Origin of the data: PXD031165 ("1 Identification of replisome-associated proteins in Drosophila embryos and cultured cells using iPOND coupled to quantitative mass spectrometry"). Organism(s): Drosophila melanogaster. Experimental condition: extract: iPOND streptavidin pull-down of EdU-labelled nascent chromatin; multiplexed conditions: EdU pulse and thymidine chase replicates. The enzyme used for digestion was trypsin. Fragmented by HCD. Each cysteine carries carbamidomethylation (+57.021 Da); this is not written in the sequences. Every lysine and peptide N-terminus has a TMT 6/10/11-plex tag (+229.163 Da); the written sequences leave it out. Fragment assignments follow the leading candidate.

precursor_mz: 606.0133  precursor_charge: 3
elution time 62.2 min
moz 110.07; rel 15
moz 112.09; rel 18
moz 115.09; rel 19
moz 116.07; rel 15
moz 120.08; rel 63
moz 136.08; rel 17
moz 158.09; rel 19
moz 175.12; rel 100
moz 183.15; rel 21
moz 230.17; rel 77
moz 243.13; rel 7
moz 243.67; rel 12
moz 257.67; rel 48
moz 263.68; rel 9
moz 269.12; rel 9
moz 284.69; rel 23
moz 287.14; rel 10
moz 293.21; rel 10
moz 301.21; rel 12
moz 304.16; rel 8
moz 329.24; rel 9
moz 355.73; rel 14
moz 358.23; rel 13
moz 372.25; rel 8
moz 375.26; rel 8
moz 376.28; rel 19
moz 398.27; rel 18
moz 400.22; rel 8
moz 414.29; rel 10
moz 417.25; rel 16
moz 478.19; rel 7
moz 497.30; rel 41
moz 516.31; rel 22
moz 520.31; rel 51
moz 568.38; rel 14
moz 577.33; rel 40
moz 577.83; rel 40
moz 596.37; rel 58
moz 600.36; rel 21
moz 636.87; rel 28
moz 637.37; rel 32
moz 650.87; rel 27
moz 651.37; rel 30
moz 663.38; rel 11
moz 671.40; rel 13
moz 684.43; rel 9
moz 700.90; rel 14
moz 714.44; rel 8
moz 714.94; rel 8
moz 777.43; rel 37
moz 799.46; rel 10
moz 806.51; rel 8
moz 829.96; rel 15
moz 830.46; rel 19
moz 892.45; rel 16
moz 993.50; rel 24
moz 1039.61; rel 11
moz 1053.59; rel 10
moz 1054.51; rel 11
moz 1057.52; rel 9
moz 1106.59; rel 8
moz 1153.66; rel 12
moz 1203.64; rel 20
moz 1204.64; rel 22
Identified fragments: 112.09: R-NH3 immonium, 120.08: F immonium, 158.09: y1-NH3, 175.12: y1, 230.17: cleaved tag, 243.13: int(IE), 257.67: b2 2+, 287.14: y2-NH3, 304.16: y2, 355.73: b4 2+, 358.23: b1, 400.22: y3-NH3, 417.25: y3, 478.19: int(TDNF), 497.30: b2-NH3, 516.31: y4, 520.31: b7 2+, 577.33: b8 2+, 577.83: b8 2+ iso1, 596.37: b3-NH3, 650.87: b9 2+, 651.37: b9 2+ iso1, 663.38: y5, 777.43: y6, 806.51: b5-NH3, 892.45: y7, 993.50: y8, 1039.61: b7, 1106.59: y9, 1153.66: b8, 1203.64: y10, 1204.64: y10 iso1
Putative peptide: QRVPITDNFVIER (prob. 0.99)
Mods: only the fixed ones; Calculated mass: 1815.0206 Da; Cleavages seen: 12 of 12; Source protein: Large ribosomal subunit protein uL30 (RpL7, P32100); Position in protein: 168-180; Precursor neutral mass: 1815.018 Da; Stretches of unproven order: none